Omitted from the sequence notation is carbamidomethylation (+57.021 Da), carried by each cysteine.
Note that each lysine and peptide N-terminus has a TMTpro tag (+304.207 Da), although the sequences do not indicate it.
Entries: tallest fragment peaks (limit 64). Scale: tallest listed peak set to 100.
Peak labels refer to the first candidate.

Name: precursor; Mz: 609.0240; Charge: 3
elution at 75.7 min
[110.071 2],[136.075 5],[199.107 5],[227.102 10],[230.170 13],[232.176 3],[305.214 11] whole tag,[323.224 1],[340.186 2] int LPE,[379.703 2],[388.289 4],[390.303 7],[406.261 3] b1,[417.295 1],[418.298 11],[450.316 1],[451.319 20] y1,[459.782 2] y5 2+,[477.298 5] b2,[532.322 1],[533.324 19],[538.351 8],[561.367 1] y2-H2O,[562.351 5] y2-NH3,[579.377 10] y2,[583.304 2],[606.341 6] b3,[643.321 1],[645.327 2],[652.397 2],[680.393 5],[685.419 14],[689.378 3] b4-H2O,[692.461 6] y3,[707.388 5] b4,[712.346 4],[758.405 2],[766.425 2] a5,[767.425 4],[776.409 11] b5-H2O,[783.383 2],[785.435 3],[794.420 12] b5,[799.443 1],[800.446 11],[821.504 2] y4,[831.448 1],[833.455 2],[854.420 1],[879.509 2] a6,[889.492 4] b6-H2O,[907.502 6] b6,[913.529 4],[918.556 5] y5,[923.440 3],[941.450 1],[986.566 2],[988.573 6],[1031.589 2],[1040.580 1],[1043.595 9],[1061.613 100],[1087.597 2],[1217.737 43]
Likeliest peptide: TAETSLPEIQK, probability 99%
Precursor error: +0.7 ppm | Cleavages seen: 10 of 10 | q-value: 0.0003 | Protein: Structural maintenance of chromosomes protein 4 (Smc4, Q8CG47) | Order not fixed by the main ion series: none

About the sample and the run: The sample was prepared from Mus musculus. Sample details: material: chondrocytes; extract: total protein (unenriched); fraction: 01. Proteins were digested with trypsin. The experiment used Orbitrap Fusion Lumos as its mass spectrometer.